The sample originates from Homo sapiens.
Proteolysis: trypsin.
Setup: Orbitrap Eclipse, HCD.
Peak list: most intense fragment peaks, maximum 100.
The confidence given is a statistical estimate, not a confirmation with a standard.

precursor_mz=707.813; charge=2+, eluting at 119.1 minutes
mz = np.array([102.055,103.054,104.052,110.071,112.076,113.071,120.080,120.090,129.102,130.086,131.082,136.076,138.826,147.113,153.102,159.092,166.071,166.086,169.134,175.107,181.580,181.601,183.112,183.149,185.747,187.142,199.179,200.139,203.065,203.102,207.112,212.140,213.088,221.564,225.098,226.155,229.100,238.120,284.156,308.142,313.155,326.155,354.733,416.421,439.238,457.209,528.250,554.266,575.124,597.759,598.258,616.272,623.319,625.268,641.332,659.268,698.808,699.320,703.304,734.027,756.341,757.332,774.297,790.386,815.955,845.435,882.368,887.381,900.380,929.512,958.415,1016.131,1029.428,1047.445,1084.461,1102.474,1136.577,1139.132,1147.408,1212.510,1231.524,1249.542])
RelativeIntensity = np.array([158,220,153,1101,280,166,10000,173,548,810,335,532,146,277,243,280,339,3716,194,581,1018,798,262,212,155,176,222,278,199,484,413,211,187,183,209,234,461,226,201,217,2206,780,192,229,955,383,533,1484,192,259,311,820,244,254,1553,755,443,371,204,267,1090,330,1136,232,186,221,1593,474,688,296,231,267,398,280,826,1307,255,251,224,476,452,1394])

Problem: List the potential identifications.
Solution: TTPPMLDSDGSFF
Confidence in the match: 99%

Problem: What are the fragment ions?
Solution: 120.08: imm. F; 166.09: y1; 313.16: y2; 641.33: b6; 554.27: internal PPMLD; 1249.54: b12; 1102.47: b11; 774.30: y7; 439.24: internal PPML; 1084.46: b11-H2O; 326.16: internal PPM; 659.27: y6; 175.11: a2; 528.25: b5; 203.10: b2; 1212.51: y11; 887.38: y8; 229.10: internal PM; 1231.52: b12-H2O; 698.81: precursor-H2O 2+; 457.21: y4; 623.32: b6-H2O; 958.42: b9; 203.07: internal DS; 104.05: imm. M

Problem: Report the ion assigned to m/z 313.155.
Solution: The ion y2 accounts for m/z 313.155: the last 2 residues (FF), charge 1+.